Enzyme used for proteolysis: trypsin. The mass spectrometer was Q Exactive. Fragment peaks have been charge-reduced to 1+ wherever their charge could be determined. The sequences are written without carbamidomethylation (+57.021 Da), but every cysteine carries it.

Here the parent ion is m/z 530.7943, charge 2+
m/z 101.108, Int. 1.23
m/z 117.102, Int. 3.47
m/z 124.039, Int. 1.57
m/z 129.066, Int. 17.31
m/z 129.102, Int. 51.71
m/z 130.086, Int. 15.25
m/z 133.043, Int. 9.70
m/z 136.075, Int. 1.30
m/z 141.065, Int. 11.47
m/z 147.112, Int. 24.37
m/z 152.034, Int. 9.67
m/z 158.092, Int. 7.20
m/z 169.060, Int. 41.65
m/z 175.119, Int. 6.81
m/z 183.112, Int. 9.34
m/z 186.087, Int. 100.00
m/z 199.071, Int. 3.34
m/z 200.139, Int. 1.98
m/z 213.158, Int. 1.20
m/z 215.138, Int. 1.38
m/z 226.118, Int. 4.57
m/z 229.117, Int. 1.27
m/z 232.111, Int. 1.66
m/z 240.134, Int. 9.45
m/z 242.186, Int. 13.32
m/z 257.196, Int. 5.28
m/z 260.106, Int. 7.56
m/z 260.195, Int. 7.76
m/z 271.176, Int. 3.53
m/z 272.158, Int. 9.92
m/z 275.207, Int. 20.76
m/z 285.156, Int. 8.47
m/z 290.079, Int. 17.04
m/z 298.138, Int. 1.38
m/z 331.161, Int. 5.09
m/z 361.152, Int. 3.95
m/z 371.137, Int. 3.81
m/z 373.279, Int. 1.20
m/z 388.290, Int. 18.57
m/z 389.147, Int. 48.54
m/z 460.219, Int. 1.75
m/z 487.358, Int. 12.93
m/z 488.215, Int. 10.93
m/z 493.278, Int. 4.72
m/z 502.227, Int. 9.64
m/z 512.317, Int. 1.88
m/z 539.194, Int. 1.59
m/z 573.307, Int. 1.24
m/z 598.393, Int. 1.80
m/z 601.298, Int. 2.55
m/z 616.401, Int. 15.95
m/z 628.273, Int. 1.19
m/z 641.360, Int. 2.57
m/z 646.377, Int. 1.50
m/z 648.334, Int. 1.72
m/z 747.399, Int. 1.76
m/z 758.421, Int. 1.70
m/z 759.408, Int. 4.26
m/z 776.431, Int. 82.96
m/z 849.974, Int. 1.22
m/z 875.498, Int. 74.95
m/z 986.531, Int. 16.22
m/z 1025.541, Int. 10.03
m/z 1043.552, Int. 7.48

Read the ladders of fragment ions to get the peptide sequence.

Precursor at m/z 530.7943 and 2+, hence neutral mass 1059.574 Da.

y fragments, read from the C-terminus, starting with one water and one proton (19.018):
y1 147.112: +128.094 = K
y2 275.207: +128.095 = K
y3 388.290: +113.083 = L/I
y4 487.358: +99.068 = V
y5 616.401: +129.043 = E
y6 776.431: +160.030 = C(+57.02)
y7 875.498: +99.067 = V
Step from the final y ion to the whole peptide (MH+): 185.08 = a gap that may be A + N, or G + Q (this step gives no order)

The b ions, taken from the N-terminus, build up from a proton (1.007):
b2 186.087: +185.080 = a gap that may be A + N, or G + Q (this step gives no order)
b3 285.156: +99.069 = V

These singly charged ions give only part of the sequence: [185.080]VCEVLKK. Each L may be isoleucine.

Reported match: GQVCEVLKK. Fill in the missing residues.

185.080: GQ, 185.080 by calculation
Total: 1059.575 Da calculated, 1059.574 Da from the precursor.

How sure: 99%
Peak annotations:
186.09	b2
776.43	y6
875.50	y7
129.10	y1-H2O
389.15	int. VCE
169.06	b2-NH3
147.11	y1
275.21	y2
388.29	y3
290.08	int. CE
986.53	y8-NH3
616.40	y5
130.09	y1-NH3
242.19	int. LK
487.36	y4
488.22	int. VCEV
133.04	imm. C(cam)
285.16	b3
260.11	int. VC
158.09	a2
257.20	y2-H2O
493.28	y8-H2O 2+
759.41	y6-NH3
371.14	int. VCE-H2O
598.39	y5-H2O
758.42	y6-H2O
232.11	int. VC-CO
229.12	int. EV
101.11	imm. K
213.16	int. VL